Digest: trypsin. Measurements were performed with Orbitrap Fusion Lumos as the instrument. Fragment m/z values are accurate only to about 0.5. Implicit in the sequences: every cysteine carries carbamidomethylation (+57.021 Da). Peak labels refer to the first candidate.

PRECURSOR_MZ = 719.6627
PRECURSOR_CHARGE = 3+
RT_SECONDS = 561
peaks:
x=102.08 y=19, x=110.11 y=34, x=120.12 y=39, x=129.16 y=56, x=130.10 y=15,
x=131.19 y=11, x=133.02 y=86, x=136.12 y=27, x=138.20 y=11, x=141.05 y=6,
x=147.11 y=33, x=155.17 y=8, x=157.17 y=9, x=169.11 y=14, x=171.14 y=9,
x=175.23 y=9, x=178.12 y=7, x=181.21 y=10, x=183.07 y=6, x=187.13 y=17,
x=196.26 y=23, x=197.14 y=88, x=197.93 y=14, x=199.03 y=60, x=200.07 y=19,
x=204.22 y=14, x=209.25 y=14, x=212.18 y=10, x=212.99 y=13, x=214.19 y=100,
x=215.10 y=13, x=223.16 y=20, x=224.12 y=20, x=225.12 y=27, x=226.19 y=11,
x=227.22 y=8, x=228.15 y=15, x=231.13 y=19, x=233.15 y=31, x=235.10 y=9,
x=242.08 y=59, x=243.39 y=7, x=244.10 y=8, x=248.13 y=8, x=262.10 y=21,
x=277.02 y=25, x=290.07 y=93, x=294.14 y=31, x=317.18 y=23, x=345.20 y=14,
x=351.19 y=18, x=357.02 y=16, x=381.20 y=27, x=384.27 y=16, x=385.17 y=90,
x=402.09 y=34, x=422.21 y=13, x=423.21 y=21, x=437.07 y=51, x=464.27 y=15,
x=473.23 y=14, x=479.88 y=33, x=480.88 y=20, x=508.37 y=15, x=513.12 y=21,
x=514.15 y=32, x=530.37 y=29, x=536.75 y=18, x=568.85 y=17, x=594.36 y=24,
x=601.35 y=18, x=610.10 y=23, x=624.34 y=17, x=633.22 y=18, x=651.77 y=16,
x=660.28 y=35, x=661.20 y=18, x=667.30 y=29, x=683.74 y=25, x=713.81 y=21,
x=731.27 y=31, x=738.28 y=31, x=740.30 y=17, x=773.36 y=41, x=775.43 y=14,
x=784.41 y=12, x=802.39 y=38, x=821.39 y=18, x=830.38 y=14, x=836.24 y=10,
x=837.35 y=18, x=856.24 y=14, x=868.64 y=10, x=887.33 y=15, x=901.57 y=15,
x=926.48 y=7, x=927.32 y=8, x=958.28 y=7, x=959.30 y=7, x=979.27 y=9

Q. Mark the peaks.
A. {"147.11": "y1", "294.14": "y2", "381.20": "y3", "594.36": "y5", "731.27": "y6", "802.39": "y7", "568.85": "y10++", "633.22": "y11++", "683.74": "y12++", "740.30": "y13++", "958.28": "y16++", "242.08": "b2", "402.09": "b3", "129.16": "y1-H2O", "225.12": "b2-NH3", "514.15": "b4-NH3", "660.28": "b5-H2O", "214.19": "a2", "773.36": "b6-H2O or b13-H2O++", "110.11": "imm(H)", "120.12": "imm(F)", "136.12": "imm(Y)"}

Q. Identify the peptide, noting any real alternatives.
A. QLCEFLTENGYAHNVSM[+15.9949]K (confident, 99%)

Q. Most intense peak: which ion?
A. mz=214.19; ion=a2; description=the first 2 residues (QL), charge 1+, minus CO

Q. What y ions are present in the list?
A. y1, y2, y3, y5, y6, y7, y10, y11, y12, y13 and y16.

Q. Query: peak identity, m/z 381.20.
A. m/z 381.20 represents y3, namely the last 3 residues (SMK), charge 1+.